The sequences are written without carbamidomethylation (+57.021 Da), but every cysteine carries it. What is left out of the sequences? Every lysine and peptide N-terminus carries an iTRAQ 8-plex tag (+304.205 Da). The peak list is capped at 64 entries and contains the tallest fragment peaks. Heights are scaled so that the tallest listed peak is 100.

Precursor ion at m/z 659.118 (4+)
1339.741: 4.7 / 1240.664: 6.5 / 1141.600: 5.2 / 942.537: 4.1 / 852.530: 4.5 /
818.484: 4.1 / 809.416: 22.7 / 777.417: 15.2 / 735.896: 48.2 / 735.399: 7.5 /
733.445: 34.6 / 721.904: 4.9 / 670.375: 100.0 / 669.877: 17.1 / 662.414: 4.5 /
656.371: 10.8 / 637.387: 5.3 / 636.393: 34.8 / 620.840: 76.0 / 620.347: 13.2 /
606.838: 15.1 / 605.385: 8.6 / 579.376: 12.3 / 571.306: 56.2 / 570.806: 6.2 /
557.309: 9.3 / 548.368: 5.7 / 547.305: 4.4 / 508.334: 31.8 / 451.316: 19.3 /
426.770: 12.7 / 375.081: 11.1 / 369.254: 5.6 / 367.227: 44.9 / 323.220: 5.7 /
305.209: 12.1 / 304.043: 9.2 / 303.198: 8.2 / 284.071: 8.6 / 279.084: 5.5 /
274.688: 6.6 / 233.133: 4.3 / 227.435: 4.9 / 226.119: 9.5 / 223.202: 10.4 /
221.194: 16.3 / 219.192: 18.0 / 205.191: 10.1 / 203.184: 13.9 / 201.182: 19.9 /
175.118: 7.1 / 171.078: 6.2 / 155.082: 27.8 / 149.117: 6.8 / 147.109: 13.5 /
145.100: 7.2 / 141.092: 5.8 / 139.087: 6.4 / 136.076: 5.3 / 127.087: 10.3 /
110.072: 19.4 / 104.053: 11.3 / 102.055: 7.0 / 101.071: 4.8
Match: KDCEVVMM(+15.99)IGLPGAGK (very likely, 95%)
Modified residues: oxidation on M8
Matched intensity: 62%
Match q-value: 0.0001
Neutral mass: 2632.443 Da
Stretches of unproven order: C3-E4, I9-L11
Identified fragments:
  670.38 b6^2
  620.84 b5^2
  571.31 b4^2
  735.90 b7^2
  367.23 y5^2
  636.39 y4
  733.45 y5
  508.33 y2
  155.08 int PG
  809.42 b8^2
  451.32 y1
  426.77 b2^2
  579.38 y3
  305.21 intact tag
  104.05 immonium M
  127.09 int PG-28
  226.12 int PGA
  102.06 immonium E
  1240.66 b5
  369.25 b1^2
  279.08 int MM(+15.99)
  1141.60 b4
  1339.74 b6
  852.53 b2

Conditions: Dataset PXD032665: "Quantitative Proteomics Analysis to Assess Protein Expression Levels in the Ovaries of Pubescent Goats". Sample origin: Capra hircus. Conditions of this sample: strain: Anhui white goat; material: ovary; itraq mix: prepubertal and pubertal ovaries. Enzyme: trypsin. MS/MS acquired on Q Exactive HF.